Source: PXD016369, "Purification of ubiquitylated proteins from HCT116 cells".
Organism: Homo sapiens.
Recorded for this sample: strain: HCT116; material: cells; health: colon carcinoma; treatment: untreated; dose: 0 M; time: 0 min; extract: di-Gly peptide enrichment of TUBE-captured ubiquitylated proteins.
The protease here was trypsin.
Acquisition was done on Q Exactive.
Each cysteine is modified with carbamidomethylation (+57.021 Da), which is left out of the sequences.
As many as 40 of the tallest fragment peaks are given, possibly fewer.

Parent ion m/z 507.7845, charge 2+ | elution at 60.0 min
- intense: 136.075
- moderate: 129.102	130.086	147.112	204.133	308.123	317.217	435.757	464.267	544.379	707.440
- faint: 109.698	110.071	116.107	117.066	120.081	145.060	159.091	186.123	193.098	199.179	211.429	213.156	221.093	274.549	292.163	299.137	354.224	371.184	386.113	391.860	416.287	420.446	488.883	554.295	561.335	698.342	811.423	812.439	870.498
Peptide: SGYYKVLGK, very strong
Modified residues: none
Chemical formula: C48H75N11O13
Calculated monoisotopic mass: 1013.5546 Da
Explained intensity: 84%
Protein match: Large ribosomal subunit protein uL15 (RPL27A, P46776)
Location: 106-114
Protein's organism: Homo sapiens
Observed mass: 1013.554 Da
Order not shown by the fragments: none
Fragment annotation:
  147.112 y1
  204.133 y2
  317.217 y3
  416.287 y4
  544.379 y5
  707.440 y6
  354.224 y6^2
  870.498 y7
  435.757 y7^2
  464.267 y8^2
  145.060 b2
  308.123 b3
  698.342 b6
  811.423 b7
  129.102 y1-18
  130.086 y1-17
  186.123 y2-18
  117.066 a2
  193.098 GY-28 internal
  221.093 GY internal
  292.163 YK internal
  554.295 YYKV internal
  136.075 Imm-Y